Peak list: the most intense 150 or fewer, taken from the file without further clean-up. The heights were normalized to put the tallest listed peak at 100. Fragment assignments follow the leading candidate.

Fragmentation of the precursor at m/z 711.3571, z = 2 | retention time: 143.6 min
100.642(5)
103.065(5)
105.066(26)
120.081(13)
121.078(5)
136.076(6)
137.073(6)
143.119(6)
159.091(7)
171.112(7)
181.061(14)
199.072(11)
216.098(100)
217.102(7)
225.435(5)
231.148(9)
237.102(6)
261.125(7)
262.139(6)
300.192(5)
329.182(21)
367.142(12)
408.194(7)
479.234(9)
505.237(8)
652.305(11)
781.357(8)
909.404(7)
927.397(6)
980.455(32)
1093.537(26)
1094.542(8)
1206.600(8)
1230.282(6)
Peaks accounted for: 262.139 y2, 505.237 y4, 652.305 y5, 781.357 y6, 909.404 y7, 980.455 y8, 1093.537 y9, 1206.600 y10, 216.098 b2, 329.182 b3, 199.072 b2-NH3, 120.081 F immonium, 159.091 W immonium, 217.102 b2 iso1, 1094.542 y9 iso1
Candidate: SQILAQEFGWDK
Confidence: secure
Competing matches: none
PTMs: none
Formula: C65H96N16O20
Calculated mass: 1420.6987 Da
Precursor mass error: +0.7 ppm
Explained intensity: 64%
Bond coverage: 8 of 11
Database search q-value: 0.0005
Order not fixed by the main ion series: S1-Q2, G9-W10, D11-K12

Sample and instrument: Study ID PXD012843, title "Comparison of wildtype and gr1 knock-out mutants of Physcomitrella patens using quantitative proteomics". Sample origin: Physcomitrium patens. The sample: material: protonema; treatment: high light; time: 1 h; mixed genotypes: wild type background (plastid roGFP2 sensor line) and gr1 knockout. Enzyme: trypsin. How were the spectra acquired? On Q Exactive, using HCD.